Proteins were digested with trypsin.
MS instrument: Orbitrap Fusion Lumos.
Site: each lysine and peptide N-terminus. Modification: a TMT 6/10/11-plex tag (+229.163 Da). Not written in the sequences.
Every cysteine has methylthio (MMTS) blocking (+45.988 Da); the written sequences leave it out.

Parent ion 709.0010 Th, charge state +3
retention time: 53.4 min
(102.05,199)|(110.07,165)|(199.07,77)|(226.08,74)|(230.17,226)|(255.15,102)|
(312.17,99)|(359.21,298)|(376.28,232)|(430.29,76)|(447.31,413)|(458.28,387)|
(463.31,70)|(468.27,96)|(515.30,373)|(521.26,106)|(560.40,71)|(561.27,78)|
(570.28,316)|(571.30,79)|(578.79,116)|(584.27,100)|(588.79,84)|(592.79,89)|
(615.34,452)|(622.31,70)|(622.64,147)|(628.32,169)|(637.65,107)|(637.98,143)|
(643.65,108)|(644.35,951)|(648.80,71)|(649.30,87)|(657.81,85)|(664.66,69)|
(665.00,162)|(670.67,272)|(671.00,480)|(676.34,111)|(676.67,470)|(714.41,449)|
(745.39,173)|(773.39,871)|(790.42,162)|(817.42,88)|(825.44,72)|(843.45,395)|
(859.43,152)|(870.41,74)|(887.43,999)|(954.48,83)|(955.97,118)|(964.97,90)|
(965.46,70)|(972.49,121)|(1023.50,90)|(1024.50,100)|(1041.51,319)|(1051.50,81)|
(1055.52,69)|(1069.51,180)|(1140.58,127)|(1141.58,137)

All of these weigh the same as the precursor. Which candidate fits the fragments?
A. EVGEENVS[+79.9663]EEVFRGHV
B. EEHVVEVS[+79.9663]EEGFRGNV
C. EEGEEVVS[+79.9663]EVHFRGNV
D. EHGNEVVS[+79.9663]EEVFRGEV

(A)
Tally of matched b and y ions: 13 for A, 1 for B, 1 for C and 1 for D.

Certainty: 99%
Fragment matches: imm(E) (102.05), imm(H) (110.07), intact tag (230.17), y2 (255.15), y3 (312.17), b1 (359.21), a2 (430.29), b2 (458.28), y4 (468.27), b3 (515.30), y9-H3PO4++ (521.26), y5 (615.34), b4 (644.35), parent-H3PO4+++ (676.34), y6 (714.41), a5 (745.39), b5 (773.39), y7-H2O (825.44), y7 (843.45), a6 (859.43), b6-NH3 (870.41), b6 (887.43), y8-H2O (954.48), y8 (972.49), y9-H3PO4 (1041.51), b8-H3PO4 (1055.52), y10-H3PO4 (1140.58), y10-H3PO4 iso1 (1141.58)